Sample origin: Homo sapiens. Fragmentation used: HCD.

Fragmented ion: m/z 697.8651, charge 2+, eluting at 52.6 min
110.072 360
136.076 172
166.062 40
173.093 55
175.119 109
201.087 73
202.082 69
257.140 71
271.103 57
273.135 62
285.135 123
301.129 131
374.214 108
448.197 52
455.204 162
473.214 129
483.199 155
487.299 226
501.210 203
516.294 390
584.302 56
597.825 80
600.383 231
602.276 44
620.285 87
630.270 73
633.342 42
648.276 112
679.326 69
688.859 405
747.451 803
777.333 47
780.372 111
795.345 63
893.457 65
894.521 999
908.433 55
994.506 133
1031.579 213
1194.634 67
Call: EAYHFFILAQR 0.99
Mods: none
Chemical formula: C67H95N17O16
Share of listed intensity explained: 88%
Species: Homo sapiens
Order taken from the database: A9-Q10
Annotated peaks: 110.072 is H immonium; 136.076 is Y immonium; 173.093 is a2; 175.119 is y1; 201.087 is b2; 257.140 is internal HF-CO; 273.135 is internal YH-CO; 285.135 is internal HF; 301.129 is internal YH; 374.214 is y3; 448.197 is internal YHF; 473.214 is a4; 483.199 is b4-H2O; 487.299 is y4; 501.210 is b4; 516.294 is y8^2; 597.825 is y9^2; 600.383 is y5; 620.285 is a5; 630.270 is b5-H2O; 633.342 is y10^2; 648.276 is b5; 688.859 is precursor-H2O^2; 747.451 is y6; 777.333 is b6-H2O; 795.345 is b6; 894.521 is y7; 908.433 is b7; 1031.579 is y8; 1194.634 is y9